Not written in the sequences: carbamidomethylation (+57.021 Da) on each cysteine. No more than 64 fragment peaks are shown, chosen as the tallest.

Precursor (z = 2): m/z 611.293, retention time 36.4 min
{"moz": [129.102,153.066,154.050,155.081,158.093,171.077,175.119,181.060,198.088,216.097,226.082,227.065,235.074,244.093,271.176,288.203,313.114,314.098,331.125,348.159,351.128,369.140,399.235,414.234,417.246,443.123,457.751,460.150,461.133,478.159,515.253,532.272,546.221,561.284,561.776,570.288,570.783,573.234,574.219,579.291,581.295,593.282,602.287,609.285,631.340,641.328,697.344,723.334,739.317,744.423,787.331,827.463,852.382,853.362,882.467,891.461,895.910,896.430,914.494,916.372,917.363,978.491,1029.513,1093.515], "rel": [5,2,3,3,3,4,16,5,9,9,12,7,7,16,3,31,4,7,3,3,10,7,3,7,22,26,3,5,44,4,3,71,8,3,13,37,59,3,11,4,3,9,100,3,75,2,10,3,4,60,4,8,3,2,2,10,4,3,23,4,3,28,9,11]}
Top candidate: QDSM[+15.9949]LVDELR [high]
Formula: C49H84N14O20S
Bonds covered: 9 of 9
Protein: Eosinophil peroxidase (Epx, D3ZSY4)
Organism: Rattus norvegicus
Order not shown by the fragments: none
Annotated peaks: 158.09 is y1-NH3, 175.12 is y1, 216.10 is a2, 226.08 is b2-H2O, 227.07 is b2-NH3, 235.07 is internal-SM[+15.9949], 244.09 is b2, 271.18 is y2-NH3, 288.20 is y2, 313.11 is b3-H2O, 314.10 is b3-NH3, 331.13 is b3, 348.16 is internal-SM[+15.9949]L, 399.24 is y3-H2O, 417.25 is y3, 460.15 is b4-H2O, 461.13 is b4-NH3, 478.16 is b4, 532.27 is y4, 573.23 is b5-H2O, 574.22 is b5-NH3, 579.29 is p-CH4SO++, 602.29 is p-H2O++, 631.34 is y5, 744.42 is y6, 787.33 is b7-H2O, 827.46 is y7-CH4SO, 891.46 is y7, 914.49 is y8-CH4SO, 916.37 is b8-H2O, 917.36 is b8-NH3, 978.49 is y8, 1029.51 is y9-CH4SO, 1093.52 is y9

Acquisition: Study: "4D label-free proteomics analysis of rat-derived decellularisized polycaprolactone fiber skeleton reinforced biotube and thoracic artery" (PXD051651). Biological source: Rattus norvegicus. Experimental condition: material: decellularized polycaprolactone fiber reinforced biotube. Digested with trypsin. MS2 spectra: HCD, acquired on Orbitrap Fusion.